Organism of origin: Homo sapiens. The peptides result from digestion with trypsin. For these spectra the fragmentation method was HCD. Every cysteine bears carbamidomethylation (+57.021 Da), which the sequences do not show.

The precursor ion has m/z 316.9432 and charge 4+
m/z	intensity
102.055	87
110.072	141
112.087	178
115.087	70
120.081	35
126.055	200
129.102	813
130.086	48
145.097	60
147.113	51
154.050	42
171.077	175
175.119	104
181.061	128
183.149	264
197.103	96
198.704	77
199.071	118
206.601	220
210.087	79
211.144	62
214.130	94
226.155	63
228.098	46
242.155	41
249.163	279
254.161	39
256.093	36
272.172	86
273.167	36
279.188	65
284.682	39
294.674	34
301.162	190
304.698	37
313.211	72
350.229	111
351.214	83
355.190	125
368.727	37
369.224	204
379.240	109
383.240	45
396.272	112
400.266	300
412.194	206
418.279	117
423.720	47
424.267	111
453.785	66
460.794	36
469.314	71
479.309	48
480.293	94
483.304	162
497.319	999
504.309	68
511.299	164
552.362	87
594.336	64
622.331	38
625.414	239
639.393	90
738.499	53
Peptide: ESGRPIKPPRK
Estimated confidence: 99%
Molecular formula: C55H97N19O15
Calculated mass: 1263.7412 Da
Mass error: +2.0 ppm
Matched intensity: 66%
Species: Homo sapiens
Measured neutral mass: 1263.744 Da
Assignments: 102.055 a1 | 112.087 imm R-NH3 | 129.102 y1-H2O | 130.086 y1-NH3 | 147.113 y1 | 183.149 PI-CO internal | 199.071 b2-H2O | 206.601 b4-H2O^2+ | 211.144 PI internal | 214.130 GR internal | 226.155 KP internal | 249.163 y4^2+ | 254.161 RP internal | 256.093 b3-H2O | 279.188 y7^3+ | 284.682 y10^4+ | 301.162 SGR internal | 304.698 y5-NH3^2+ | 313.211 y5^2+ | 350.229 y9^3+ | 351.214 PPR internal | 379.240 y10^3+ | 383.240 y3-NH3 | 400.266 y3 | 412.194 b4-H2O | 418.279 y7^2+ | 424.267 GRPI internal | 479.309 y4-H2O | 480.293 y4-NH3 | 497.319 y4 | 622.331 b6-H2O | 625.414 y5 | 738.499 y6